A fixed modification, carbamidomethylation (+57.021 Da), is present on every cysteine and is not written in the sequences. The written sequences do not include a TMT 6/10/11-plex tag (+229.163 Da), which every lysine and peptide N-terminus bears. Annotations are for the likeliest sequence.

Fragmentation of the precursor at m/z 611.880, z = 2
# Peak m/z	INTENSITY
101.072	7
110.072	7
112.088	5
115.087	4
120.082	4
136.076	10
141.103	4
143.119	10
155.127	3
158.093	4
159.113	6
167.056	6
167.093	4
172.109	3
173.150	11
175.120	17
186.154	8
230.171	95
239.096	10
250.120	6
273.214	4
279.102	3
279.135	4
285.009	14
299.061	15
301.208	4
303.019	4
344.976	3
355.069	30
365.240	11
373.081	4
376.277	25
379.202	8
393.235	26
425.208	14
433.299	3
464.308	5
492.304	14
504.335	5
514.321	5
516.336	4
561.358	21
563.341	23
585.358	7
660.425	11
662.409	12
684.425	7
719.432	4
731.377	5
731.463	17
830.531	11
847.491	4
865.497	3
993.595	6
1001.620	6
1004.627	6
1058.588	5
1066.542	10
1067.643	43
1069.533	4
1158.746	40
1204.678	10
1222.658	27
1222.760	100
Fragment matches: 376.277 is y1, 504.335 is y2, 561.358 is y3, 660.425 is y4, 731.463 is y5, 830.531 is y6, 393.235 is b1, 492.304 is b2, 563.341 is b3, 662.409 is b4, 719.432 is b5, 847.491 is b6, 365.240 is a1, 464.308 is a2, 1222.760 is p, 101.072 is immonium Q, 136.076 is immonium Y, 230.171 is whole tag
Top hit: YVAVGQK
Confidence in the match: very high
Theoretical neutral mass: 1221.7487 Da | Matched intensity: 49% | Bonds covered: 6 of 6 | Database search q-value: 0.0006 | Source protein: ATP synthase subunit alpha (atpA, Q0K5M5) | Organism: Cupriavidus necator | Neutral mass: 1221.745 Da | Cleavage: one end was not made by the enzyme

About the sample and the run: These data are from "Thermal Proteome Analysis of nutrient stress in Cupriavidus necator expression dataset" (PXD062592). The sample derives from Cupriavidus necator H16. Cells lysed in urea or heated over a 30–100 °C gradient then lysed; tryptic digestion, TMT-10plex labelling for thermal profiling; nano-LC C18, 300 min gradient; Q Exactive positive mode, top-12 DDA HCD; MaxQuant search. Proteolytic enzyme: trypsin. The instrument in this experiment was Q Exactive. Fragment peaks have been charge-reduced to 1+ wherever their charge could be determined.